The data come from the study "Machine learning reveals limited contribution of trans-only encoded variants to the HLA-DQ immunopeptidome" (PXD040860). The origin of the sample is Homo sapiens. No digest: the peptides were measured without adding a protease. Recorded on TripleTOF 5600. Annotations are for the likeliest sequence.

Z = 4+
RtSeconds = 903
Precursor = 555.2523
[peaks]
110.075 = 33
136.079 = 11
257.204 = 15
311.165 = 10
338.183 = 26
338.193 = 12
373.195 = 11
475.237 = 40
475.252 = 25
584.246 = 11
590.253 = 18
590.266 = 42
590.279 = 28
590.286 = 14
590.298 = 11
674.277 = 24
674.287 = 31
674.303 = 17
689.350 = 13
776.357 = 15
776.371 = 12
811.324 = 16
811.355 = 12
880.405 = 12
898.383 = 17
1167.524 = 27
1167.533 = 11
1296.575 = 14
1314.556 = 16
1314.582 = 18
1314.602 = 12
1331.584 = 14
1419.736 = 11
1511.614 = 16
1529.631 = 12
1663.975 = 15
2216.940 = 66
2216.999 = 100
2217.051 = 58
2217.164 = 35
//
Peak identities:
- 373.195: b3
- 475.237: y3
- 584.246: b9-H2O++
- 590.266: y4
- 674.287: b5
- 689.350: y5
- 776.371: y6
- 811.355: b6
- 898.383: b7
- 1167.524: b9-H2O
- 1296.575: b10-H2O
- 1314.556: b10
- 1511.614: b12-H2O
- 1529.631: b12
Peptide call: RTDWDHSWTEQSVDYRH
Match confidence: almost certain, 99%
Modifications: none; Formula: C96H132N30O32; Intensity explained: 30%; Bond coverage: 9 of 16; Protein's organism: Homo sapiens; Neutral mass: 2216.980 Da